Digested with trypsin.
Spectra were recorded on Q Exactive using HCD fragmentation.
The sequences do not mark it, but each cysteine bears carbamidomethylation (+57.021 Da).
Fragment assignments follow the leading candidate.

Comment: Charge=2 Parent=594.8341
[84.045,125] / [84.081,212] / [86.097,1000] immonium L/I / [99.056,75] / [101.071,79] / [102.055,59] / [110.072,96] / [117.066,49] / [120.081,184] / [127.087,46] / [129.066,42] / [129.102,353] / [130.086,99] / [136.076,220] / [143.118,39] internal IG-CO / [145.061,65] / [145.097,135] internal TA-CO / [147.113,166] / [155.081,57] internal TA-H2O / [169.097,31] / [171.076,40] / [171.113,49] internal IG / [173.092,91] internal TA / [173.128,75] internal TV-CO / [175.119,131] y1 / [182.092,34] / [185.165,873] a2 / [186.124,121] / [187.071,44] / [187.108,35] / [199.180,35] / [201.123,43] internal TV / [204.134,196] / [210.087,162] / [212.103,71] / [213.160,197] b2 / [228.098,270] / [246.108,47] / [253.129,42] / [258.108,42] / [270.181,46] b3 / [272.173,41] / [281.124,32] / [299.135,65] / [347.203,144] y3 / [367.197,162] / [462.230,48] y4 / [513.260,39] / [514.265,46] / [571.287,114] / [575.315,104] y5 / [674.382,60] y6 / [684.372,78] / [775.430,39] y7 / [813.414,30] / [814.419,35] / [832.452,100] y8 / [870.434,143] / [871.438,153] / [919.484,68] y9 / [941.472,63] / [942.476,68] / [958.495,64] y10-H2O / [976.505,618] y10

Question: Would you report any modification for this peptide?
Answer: The answer is no.

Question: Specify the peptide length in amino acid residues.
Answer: 12 amino acid residues.

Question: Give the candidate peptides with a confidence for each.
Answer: VIGSGTVLDTAR (confidence 0.99)
Likely also present: GSTAGELGFYGK, charge 2, m/z 593.79; its peaks: 145.061 b2, 147.113 y1, 204.134 y2, 246.108 b3, 367.197 y3, 514.265 y4, 571.287 y5, 684.372 y6, 813.414 y7, 870.434 y8, 941.472 y9